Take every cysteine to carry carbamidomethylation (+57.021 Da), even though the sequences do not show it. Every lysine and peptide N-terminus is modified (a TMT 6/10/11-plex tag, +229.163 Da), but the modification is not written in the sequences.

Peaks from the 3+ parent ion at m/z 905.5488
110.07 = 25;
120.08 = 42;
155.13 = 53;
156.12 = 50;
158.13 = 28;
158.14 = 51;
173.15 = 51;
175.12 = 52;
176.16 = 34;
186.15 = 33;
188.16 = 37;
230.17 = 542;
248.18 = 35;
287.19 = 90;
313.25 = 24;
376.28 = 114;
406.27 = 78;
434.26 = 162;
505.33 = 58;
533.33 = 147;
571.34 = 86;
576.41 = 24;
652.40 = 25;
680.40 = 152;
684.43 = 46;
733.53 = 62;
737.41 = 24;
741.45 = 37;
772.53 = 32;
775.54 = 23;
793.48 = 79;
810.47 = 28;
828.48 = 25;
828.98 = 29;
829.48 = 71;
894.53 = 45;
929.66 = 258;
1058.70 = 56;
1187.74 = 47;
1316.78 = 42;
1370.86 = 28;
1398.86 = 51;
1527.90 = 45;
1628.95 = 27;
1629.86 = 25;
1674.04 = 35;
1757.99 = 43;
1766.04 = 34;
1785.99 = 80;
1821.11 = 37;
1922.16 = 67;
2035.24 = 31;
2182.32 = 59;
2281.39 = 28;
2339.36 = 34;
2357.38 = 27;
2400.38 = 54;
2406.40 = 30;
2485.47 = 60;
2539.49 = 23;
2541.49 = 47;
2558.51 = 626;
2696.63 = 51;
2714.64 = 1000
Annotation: 376.28: y1 +K, 733.53: y2 +K, 929.66: y4 +PV, 1058.70: y5 +E, 1187.74: y6 +E, 1316.78: y7 +E, 1674.04: y8 +K, 1821.11: y9 +F, 1922.16: y10 +T, 2035.24: y11 +I, 2182.32: y12 +F, 2281.39: y13 +V, 287.19: b1 +G, 434.26: b2 +F, 533.33: b3 +V, 680.40: b4 +F, 793.48: b5 +I, 894.53: b6 +T, 1398.86: b8 +FK, 1527.90: b9 +E, 828.98: b10^2+ +E, 1785.99: b11 +E, 2339.36: b14 +PVK, 406.27: a2, 505.33: a3, 652.40: a4, 1370.86: a8, 1757.99: a11, 2714.64: prec, 120.08: imm F, 230.17: tag ion
Peptide candidates: {"GFVFITFKEEEPVKK": "secure, 99%"}
Modifications: only the fixed ones
Monoisotopic mass: 2713.6230 Da
Matched intensity: 66%
Cleavages seen: 13 of 14
Protein: Heterogeneous nuclear ribonucleoprotein A/B (HNRNPAB, Q99729)
Organism: Homo sapiens
Residues whose order the peaks leave open: P12-V13

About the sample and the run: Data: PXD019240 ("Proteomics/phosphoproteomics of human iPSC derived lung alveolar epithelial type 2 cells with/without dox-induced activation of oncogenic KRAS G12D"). Organism: Homo sapiens. The sample: strain: iPSC line with NKX2-1 GFP and SFTPC tdTomato reporters; material: iPSC-derived alveolar epithelial type 2 cells; genotype: doxycycline-inducible KRAS G12D in AAVS1; extract: whole proteome; tmt mix: doxycycline vs vehicle. Protein digestion was performed with trypsin. Acquisition instrument: Q Exactive HF-X. Multiply charged fragments may be listed at their singly charged m/z, since the data were charge-deconvoluted.